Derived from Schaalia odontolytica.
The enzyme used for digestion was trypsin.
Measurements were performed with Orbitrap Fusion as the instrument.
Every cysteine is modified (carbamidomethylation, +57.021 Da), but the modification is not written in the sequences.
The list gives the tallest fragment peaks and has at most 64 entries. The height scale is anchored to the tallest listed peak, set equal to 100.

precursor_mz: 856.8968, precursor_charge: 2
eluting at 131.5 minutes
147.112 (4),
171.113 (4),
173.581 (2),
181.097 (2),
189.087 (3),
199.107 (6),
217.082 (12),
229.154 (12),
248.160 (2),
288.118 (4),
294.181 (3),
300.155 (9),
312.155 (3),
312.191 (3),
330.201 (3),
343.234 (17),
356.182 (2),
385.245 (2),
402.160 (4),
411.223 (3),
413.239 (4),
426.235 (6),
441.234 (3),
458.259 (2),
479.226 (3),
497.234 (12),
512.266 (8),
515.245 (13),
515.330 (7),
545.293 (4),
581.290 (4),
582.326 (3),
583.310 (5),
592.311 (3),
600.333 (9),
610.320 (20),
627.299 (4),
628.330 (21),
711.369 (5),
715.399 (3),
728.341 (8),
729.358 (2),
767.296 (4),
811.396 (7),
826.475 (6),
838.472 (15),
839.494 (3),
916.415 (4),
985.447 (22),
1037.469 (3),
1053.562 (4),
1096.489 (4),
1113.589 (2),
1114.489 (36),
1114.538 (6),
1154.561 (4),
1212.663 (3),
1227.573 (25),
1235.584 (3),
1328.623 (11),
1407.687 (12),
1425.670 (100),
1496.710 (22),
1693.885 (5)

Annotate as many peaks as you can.
y1 147.112
y2 248.160
y3 411.223
y4 512.266
y5 627.299
y9 1114.489
y10 1227.573
y11 1328.623
y12 1425.670
y13 1496.710
b2 217.082
b3 288.118
b7 728.341
b9 985.447
y9-H2O 1096.489
b6-H2O 581.290
a2 189.087
internal PT-CO 171.113
internal PT-H2O 181.097
internal PT 199.107
internal PTL-H2O 294.181
internal PTL 312.191
internal PTLE 441.234

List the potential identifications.
1. SEAPTLEEQTDTYTK, 99%